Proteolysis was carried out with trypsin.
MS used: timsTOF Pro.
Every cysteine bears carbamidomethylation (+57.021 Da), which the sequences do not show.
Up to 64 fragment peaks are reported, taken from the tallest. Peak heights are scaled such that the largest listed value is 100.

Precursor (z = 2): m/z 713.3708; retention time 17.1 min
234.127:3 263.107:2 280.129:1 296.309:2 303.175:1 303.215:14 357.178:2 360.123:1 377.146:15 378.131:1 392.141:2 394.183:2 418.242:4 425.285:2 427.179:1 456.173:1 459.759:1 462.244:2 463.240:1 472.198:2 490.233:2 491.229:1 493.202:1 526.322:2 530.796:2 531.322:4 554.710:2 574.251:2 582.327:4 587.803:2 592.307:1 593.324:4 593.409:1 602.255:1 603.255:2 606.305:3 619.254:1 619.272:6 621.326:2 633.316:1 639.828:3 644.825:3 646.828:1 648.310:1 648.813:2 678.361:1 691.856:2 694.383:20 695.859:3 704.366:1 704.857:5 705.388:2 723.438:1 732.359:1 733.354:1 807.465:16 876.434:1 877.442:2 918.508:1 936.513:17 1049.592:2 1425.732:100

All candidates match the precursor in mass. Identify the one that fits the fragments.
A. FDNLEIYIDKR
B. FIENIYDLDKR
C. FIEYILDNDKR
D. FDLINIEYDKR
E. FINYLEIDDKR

Candidate A. Matched b and y fragment ions: 14 for A, 4 for B, 3 for C, 5 for D and 3 for E.

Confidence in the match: 99%
Identified fragments: 263.107 b2, 303.215 y2, 357.178 NLE internal, 360.123 b3-NH3, 377.146 b3, 418.242 y3, 459.759 y7-H2O 2+, 490.233 b4, 531.322 y4, 582.327 y9 2+, 602.255 b5-NH3, 619.272 b5, 639.828 y10 2+, 694.383 y5, 704.366 precursor-H2O 2+, 704.857 precursor-NH3 2+, 732.359 b6, 807.465 y6, 918.508 y7-H2O, 936.513 y7, 1049.592 y8, 1425.732 precursor